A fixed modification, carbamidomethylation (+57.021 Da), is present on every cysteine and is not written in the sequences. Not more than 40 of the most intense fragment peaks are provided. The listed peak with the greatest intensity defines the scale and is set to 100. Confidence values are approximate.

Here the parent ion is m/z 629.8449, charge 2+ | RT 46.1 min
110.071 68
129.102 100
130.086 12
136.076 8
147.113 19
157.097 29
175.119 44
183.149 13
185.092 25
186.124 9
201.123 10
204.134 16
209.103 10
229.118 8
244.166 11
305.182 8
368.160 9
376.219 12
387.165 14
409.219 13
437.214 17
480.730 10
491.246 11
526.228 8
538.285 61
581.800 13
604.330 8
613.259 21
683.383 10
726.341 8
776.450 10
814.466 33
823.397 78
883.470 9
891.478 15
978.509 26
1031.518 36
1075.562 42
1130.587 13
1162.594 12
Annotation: y1-H2O = 129.102; y10 = 1031.518; y8 = 814.466; y1 = 147.113; y2 = 204.134; y11 = 1130.587; y4 = 376.219; y1-NH3 = 130.086; y5 = 491.246; b8 = 883.470; y2-H2O = 186.124; y3 = 305.182; y6 = 604.330
ID: KVGCPIIDATGK [very high]
Molecular formula: C54H95N15O17S | Error: +0.1 ppm | Cleavages seen: 9 of 11

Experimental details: The protease used was trypsin. Instrument = Orbitrap Exploris 480; fragmentation = HCD.